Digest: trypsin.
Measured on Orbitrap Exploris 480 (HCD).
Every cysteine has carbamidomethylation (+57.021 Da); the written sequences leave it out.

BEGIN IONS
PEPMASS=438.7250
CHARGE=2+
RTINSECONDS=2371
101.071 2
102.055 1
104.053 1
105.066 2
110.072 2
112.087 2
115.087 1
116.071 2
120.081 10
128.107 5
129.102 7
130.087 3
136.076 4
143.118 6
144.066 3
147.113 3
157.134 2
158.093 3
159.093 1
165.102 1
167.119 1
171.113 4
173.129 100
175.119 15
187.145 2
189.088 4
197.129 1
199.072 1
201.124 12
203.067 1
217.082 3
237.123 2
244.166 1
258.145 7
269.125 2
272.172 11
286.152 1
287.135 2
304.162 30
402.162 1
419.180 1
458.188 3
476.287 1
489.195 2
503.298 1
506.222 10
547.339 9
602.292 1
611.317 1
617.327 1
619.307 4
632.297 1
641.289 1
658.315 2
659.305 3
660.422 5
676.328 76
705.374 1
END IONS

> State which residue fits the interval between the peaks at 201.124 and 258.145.
The interval measures 57.021 and matches glycine (G), residue mass 57.021.

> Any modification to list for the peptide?
No, there is none to report.

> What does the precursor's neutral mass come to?
Neutral mass = 2 × (m/z − 1.00728) = 875.435 Da.

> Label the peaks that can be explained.
y1 175.119, y2 304.162, y4 506.222, y5 619.307, y6 676.328, b2 201.124, b3 258.145, y1-NH3 158.093, y2-H2O 286.152, y2-NH3 287.135, y3-NH3 402.162, y4-NH3 489.195, y6-H2O 658.315, y6-NH3 659.305, a2 173.129, int. IG-CO 143.118, int. IG 171.113, int. SD 203.067, imm. E 102.055, imm. R-NH3 112.087

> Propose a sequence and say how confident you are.
SIGLSDER, confident

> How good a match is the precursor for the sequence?
That is an error of +0.7 ppm, since the calculated m/z is 438.7247.

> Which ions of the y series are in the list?
y1, y2, y4, y5 and y6.

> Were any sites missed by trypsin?
No missed cleavages.